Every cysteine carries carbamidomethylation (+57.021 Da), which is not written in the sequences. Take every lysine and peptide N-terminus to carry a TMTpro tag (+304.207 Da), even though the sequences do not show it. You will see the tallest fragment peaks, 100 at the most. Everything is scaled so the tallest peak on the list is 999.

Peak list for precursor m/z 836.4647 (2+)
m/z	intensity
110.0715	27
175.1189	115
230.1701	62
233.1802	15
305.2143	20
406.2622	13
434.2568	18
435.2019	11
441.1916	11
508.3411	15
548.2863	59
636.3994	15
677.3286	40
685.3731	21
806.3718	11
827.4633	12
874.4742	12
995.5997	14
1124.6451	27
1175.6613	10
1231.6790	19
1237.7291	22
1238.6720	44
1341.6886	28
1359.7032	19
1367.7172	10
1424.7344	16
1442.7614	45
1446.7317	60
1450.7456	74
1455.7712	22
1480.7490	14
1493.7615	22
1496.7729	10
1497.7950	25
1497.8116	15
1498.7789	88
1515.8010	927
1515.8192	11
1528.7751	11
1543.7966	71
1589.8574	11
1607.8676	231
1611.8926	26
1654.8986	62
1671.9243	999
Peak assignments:
y1	175.1189
y3	435.2019
y4	548.2863
y5	677.3286
y6	806.3718
y7	1238.6720
b1	434.2568
b3	995.5997
b4	1124.6451
b5	1237.7291
b7	1497.8116
a1	406.2622
precursor-H2O^2	827.4633
precursor	1671.9243
intact tag	305.2143
Putative peptide: EKEELMER - 0.90
Chemical formula: C59[13C]14H124N14[15N]4O23S | Calculated monoisotopic mass: 1670.9159 Da | Share of listed intensity explained: 42% | Cleavages seen: 6 of 7 | From protein: Radixin isoform X1 (RDX, A0A9F2QYL4) | Protein's organism: Python bivittatus | Neutral mass: 1670.915 Da | Residues the ladder does not order: M6-E7

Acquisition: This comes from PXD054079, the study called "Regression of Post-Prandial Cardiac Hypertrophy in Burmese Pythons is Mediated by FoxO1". The sample derives from Python bivittatus. Conditions of this sample: material: heart ventricle tissue; mixed: pooled feeding timepoints (TMT multiplex). Protein cleavage by trypsin. The spectra were recorded on Q Exactive HF-X. Peaks come from MaxQuant's processed lists, in which most multiply charged fragments are given as 1+.